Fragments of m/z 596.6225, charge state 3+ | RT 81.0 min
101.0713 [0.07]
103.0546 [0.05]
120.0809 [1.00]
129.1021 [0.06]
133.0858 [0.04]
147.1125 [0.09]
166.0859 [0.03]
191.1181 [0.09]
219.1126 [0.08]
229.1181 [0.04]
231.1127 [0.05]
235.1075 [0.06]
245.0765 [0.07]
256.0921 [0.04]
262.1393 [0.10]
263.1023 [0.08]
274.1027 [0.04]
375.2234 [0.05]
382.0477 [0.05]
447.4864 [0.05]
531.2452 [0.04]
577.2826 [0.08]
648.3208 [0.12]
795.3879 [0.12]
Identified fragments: 147.1125: y1, 262.1393: y2, 375.2234: y3, 577.2826: y5, 648.3208: y6, 795.3879: y7, 263.1023: b2, 129.1021: y1-H2O, 235.1075: a2, 191.1181: int. AF-CO, 219.1126: int. AF, 229.1181: int. DL, 245.0765: int. DE, 256.0921: int. ASD-H2O, 274.1027: int. ASD, 101.0713: Imm-Q, 120.0809: Imm-F
Rank 1: FDELAAFAQFASDLDK
How sure: high
Other possibilities: -
Formula: C82H118N18O27 | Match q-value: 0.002 | Termini: one end was not made by the enzyme | Residues the ladder does not order: F1-D2, E3-Q9, S12-D13

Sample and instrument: Organism: Synechococcus elongatus PCC 7942 = FACHB-805. The sample: strain: PCC 7942; material: isolated thylakoid membranes; genotype: wild type; medium: BG11; treatment: growth light (40 µmol photons m-2 s-1); time: 14 days. Peptides were produced with trypsin as the protease. Mass spectrometer used: Q Exactive.